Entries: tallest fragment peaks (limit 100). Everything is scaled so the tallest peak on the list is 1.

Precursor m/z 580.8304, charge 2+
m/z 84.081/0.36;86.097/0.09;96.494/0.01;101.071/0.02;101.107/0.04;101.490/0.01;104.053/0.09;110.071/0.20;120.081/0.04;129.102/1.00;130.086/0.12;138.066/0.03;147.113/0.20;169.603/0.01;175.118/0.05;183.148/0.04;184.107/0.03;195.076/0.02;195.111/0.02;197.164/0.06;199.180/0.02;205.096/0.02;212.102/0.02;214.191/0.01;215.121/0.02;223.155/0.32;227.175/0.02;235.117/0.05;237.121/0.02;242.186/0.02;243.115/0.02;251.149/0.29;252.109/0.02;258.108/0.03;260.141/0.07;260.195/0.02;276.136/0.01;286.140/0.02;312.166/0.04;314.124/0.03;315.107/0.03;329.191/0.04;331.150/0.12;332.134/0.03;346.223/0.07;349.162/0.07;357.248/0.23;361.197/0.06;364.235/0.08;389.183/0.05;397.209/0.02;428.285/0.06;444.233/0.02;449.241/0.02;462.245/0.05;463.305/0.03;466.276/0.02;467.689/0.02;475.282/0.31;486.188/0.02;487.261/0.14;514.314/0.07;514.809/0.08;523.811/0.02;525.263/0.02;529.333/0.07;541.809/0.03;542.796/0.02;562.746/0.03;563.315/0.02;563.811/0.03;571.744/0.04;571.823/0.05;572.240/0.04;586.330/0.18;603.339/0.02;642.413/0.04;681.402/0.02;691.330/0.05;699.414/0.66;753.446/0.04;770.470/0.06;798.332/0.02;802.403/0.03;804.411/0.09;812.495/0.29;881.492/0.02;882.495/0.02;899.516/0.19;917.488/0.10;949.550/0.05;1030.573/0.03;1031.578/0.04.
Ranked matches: {"NPHIIVGTPGR": 0.99}
PTMs: none; Share of listed intensity explained: 36%; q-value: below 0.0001; From protein: DEAD-box ATP-dependent RNA helicase CshA (cshA, A0ABM5M4I0); Residues: 121-131; Observed mass: 1159.646 Da
Fragment annotation:
mz,ion
699.414,y7
475.282,y9++
812.495,y8
110.071,immonium H
586.330,y6
487.261,y5
331.150,b3-H2O
86.097,immonium L/I
364.235,internal HII
514.809,y10-H2O++
349.162,b3
571.823,prec-H2O++
175.118,y1
462.245,b4
949.550,y9
312.166,y3-NH3
329.191,y3
332.134,b3-NH3
184.107,a2
444.233,b4-H2O
523.811,y10++
212.102,b2
681.402,y7-H2O
195.076,b2-NH3
466.276,y9-H2O++

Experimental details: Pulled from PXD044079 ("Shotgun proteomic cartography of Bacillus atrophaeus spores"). The sample originates from Bacillus atrophaeus ATCC 9372. Experimental condition: strain: ATCC 9372; material: spores; extract: SDS-PAGE single band, trypsin digest. Cleaved with trypsin. Instrument used: Q Exactive HF.